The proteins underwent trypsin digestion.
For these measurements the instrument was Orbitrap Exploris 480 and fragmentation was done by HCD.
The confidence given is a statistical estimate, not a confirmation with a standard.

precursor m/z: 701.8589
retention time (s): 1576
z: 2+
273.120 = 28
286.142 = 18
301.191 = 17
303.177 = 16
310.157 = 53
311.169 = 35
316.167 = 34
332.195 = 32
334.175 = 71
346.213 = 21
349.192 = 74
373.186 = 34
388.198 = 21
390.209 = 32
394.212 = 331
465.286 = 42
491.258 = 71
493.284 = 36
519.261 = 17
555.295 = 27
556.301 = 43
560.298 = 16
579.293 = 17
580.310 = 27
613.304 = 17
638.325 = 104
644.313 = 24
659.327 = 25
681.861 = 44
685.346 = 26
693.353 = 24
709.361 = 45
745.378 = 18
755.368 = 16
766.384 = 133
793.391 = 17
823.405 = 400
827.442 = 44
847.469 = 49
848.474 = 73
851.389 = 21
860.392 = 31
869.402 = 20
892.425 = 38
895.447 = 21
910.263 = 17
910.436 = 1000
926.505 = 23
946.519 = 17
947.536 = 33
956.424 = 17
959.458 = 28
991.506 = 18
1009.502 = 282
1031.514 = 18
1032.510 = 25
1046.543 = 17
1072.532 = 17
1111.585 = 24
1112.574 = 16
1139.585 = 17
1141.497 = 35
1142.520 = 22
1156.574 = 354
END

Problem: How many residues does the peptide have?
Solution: A total of 14 residues.

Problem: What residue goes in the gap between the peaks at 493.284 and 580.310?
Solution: The spacing comes out at 87.026. That corresponds to serine (S), residue mass 87.032.

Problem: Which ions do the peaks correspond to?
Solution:
303.177	y3 +GAR
390.209	y4 +S
491.258	y5 +T
638.325	y6 +F
709.361	y7 +A
766.384	y8 +G
823.405	y9 +G
910.436	y10 +S
1009.502	y11 +V
1156.574	y12 +F
394.212	b3 +FVF
493.284	b4 +V
580.310	b5 +S
373.186	y4-17
892.425	y10-18
465.286	a4
273.120	int. SGGA
316.167	int. FVS-18
334.175	int. FVS
346.213	int. VFV

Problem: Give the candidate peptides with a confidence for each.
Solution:
  FVFVSGGAFTSGAR, 0.99

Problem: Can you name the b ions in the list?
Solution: b3, b4 and b5.

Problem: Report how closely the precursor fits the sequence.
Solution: From the calculated m/z, 701.8593, an error of -0.6 ppm follows.

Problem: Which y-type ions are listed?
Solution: y3, y4, y5, y6, y7, y8, y9, y10, y11 and y12.